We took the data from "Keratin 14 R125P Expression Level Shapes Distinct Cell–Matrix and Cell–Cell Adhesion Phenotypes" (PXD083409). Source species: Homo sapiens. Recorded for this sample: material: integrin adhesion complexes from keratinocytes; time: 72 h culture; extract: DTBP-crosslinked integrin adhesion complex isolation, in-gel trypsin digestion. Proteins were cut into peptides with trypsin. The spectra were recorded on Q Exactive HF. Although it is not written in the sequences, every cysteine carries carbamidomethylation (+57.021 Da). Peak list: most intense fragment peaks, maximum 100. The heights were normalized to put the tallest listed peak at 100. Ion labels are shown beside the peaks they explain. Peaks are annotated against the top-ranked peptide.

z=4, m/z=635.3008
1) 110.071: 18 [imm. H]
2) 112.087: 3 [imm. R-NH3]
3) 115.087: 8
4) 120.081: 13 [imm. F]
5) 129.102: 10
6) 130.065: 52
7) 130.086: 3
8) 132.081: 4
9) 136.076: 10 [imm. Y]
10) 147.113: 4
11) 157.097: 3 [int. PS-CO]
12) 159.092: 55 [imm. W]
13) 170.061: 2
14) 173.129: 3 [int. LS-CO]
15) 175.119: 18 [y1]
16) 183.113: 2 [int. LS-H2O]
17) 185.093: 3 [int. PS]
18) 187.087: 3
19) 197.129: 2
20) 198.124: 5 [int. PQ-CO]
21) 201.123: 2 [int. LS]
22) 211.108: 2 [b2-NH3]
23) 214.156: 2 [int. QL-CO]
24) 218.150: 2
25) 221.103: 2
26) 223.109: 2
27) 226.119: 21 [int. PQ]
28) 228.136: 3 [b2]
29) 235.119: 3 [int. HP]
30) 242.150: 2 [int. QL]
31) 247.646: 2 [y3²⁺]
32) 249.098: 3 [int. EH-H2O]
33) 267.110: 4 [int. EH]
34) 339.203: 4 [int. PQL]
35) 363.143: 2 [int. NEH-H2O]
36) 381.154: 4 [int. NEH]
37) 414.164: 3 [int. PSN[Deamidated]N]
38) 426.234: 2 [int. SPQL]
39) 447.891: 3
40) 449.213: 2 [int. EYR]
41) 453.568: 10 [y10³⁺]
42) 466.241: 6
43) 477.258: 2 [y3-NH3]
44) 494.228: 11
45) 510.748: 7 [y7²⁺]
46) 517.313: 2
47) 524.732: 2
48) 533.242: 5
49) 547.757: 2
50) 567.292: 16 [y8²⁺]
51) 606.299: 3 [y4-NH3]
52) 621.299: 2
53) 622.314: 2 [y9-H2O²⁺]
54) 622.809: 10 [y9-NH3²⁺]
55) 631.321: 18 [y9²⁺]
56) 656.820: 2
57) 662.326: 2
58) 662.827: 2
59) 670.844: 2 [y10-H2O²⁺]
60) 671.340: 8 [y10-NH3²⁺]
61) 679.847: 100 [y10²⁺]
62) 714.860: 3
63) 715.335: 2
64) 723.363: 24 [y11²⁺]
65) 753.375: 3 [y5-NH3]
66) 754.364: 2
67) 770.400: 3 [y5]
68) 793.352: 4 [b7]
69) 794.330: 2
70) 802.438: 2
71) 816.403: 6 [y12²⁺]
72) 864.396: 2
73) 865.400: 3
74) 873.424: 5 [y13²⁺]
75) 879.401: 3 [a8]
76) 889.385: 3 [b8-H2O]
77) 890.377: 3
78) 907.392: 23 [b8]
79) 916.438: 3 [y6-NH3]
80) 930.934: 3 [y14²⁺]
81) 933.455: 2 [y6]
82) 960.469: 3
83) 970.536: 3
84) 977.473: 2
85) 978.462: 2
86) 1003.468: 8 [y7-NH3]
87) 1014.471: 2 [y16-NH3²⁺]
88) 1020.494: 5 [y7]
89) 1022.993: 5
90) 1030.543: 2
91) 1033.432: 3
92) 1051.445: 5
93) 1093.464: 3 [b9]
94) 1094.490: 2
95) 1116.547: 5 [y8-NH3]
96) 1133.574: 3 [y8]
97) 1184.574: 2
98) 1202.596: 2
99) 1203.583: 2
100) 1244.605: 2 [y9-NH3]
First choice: LNEHPSN[Deamidated]NWSPQLSYFEYRR 95%
Chemical formula: C114H160N32O35; Protein match: Laminin subunit gamma-2 (LAMC2, Q13753)